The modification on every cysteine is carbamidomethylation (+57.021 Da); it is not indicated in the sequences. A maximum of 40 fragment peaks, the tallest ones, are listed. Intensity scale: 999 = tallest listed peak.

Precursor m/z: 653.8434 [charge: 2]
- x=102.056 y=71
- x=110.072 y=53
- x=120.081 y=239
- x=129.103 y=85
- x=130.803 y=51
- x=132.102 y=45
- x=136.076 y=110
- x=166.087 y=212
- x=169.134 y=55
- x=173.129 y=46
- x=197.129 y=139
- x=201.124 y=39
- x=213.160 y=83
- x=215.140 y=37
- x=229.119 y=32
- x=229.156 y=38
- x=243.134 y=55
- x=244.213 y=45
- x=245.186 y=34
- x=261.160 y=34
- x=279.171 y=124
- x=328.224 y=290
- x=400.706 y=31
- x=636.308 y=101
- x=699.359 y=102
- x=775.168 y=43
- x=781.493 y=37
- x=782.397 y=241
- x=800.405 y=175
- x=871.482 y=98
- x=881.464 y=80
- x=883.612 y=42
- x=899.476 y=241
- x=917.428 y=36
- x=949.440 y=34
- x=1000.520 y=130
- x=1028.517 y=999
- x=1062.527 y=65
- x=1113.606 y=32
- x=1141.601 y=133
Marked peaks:
- b8+, 1028.52
- b6-H2O+, 782.40
- b7+, 899.48
- F immonium, 120.08
- y1+, 166.09
- b6+, 800.41
- b9+, 1141.60
- a8+, 1000.52
- y2+, 279.17
- b5+, 699.36
- a7+, 871.48
- b7-H2O+, 881.46
- E immonium, 102.06
- int(EL), 243.13
- int(TV-CO), 173.13
- int(TV), 201.12
- int(EL-CO), 215.14
- y2-H2O+, 261.16
- a9+, 1113.61
- int(VE), 229.12
- b6++, 400.71
Peptide call: RLWNETVELF
Confidence: 99%
Alternative assignments: nothing close
Modified residues: none
Bond coverage: 5 of 9
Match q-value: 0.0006
Protein: DEP domain-containing protein 1B (DEPDC1B, Q8WUY9)
Taxon: Homo sapiens
Neutral mass: 1305.672 Da
Order not fixed by the main ion series: R1-E5

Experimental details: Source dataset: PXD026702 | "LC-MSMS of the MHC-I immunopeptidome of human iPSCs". The sample under study is from Homo sapiens. The sample: strain: Fibro-iPSC; material: cells; treatment: interferon gamma; dose: 40 ng/mL; time: 72 hours; extract: MHC class I immunoprecipitation (W6/32). There was no protease digestion in this experiment. The instrument used was Q Exactive HF.